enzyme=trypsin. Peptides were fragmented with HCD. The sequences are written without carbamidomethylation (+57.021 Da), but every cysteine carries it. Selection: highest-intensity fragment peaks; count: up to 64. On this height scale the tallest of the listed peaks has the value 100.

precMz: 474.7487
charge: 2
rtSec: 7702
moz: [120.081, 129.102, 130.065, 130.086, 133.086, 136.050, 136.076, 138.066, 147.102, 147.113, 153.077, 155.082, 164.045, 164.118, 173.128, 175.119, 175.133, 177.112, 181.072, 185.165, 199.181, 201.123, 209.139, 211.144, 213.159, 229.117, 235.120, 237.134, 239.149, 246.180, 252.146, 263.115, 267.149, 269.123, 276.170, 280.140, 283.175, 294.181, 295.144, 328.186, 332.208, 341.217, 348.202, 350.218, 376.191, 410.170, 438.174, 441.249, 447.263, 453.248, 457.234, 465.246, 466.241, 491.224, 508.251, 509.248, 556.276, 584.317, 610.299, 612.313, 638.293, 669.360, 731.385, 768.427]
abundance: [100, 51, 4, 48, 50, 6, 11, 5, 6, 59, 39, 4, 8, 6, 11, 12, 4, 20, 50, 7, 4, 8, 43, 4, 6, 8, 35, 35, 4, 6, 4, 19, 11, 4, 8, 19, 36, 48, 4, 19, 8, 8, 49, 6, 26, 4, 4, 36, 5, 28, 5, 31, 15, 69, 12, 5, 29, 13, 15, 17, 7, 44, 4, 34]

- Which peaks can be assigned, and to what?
  147.113 y1 +K, 294.181 y2 +F, 441.249 y3 +F, 556.276 y4 +D, 669.360 y5 +I, 768.427 y6 +V, 181.072 b1 +[Carbamyl]-H, 280.140 b2 +V, 508.251 b4 +ID, 129.102 y1-H2O, 130.086 y1-NH3, 276.170 y2-H2O, 153.077 a1, 252.146 a2, 466.241 precursor-NH3 2+, 185.165 int(VI-CO), 201.123 int(ID-CO), 213.159 int(VI), 229.117 int(ID), 267.149 int(FF-CO), 295.144 int(FF), 328.186 int(VID), 410.170 int(DFF), 120.081 F immonium

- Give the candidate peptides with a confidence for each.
  [Carbamyl]-HVIDFFK - almost certain

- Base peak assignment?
  m/z 120.081: F immonium, the immonium ion of phenylalanine.